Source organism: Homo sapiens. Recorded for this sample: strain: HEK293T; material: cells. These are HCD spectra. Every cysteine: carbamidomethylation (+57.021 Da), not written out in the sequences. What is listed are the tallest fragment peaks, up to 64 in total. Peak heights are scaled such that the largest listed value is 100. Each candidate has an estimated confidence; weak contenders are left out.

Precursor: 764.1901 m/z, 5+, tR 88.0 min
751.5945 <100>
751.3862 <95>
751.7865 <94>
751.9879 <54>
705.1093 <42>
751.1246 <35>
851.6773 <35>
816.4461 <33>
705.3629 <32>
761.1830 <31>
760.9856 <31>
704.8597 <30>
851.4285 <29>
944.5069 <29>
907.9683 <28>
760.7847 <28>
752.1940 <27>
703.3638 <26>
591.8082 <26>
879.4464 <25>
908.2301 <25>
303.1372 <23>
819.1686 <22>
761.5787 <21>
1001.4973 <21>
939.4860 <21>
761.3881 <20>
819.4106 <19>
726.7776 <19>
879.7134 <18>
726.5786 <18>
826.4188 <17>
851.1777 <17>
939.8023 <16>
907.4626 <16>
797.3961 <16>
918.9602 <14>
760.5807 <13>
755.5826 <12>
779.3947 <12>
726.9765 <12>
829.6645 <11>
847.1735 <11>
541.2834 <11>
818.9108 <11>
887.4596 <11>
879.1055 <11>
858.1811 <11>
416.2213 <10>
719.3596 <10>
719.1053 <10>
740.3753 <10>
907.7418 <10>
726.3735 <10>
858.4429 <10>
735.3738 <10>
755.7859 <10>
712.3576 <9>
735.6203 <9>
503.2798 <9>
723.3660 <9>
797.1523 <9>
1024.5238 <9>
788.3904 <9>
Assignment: [Acetyl]-M[Oxidation]LLEKDVNPGGKEETPGQRPAVTETHQLAELNEK
Conf.: 0.90
Modified residues: acetylation on the N-terminus and oxidation on M1; Molecular formula: C162H266N46O58S; Mass error: +3.7 ppm; Bond coverage: 14 of 33; Taxon: Homo sapiens; Neutral mass: 3815.914 Da; Stretches of unproven order: M1-L2, E4-D6, P9-K12, T15-E24, A29-E30, L31-K34
Fragment assignments:
b2+	303.1372
b3+	416.2213
y4+	503.2798
y9++	541.2834
y10++	591.8082
y6+	703.3638
b13-H2O++	726.3735
b13++	735.3738
y20+++	740.3753
precursor-CH4SO^5	751.3862
precursor-H2O^5	760.5807
precursor-NH3^5	760.7847
precursor-NH3^5 isotope	760.9856
precursor-NH3^5 2nd isotope	761.1830
precursor-NH3^5 3rd isotope	761.3881
b6+	788.3904
y7+	816.4461
y22+++	826.4188
b24+++	879.1055
b24+++ isotope	879.4464
b7+	887.4596
y26+++	939.4860
y8+	944.5069
b8+	1001.4973